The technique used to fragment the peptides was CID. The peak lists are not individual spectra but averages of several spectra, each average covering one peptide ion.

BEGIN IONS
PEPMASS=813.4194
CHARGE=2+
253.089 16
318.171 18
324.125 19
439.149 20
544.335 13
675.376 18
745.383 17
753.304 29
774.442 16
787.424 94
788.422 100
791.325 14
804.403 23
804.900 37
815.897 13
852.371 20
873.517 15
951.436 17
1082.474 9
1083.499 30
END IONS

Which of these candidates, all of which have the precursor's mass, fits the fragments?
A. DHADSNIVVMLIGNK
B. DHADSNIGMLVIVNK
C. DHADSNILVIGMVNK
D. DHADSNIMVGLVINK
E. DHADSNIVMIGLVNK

DHADSNIVVMLIGNK, labeled A. Ion types: b and y; matched: 12 for A, 5 for B, 5 for C, 5 for D and 7 for E.

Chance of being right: 99%
Peak labels: 804.900 parent-NH3^2, 753.304 b7, 804.403 parent-H2O^2, 439.149 b4, 852.371 b8, 324.125 b3, 675.376 y6, 318.171 y3, 951.436 b9, 253.089 b2, 774.442 y7, 873.517 y8, 544.335 y5, 1082.474 b10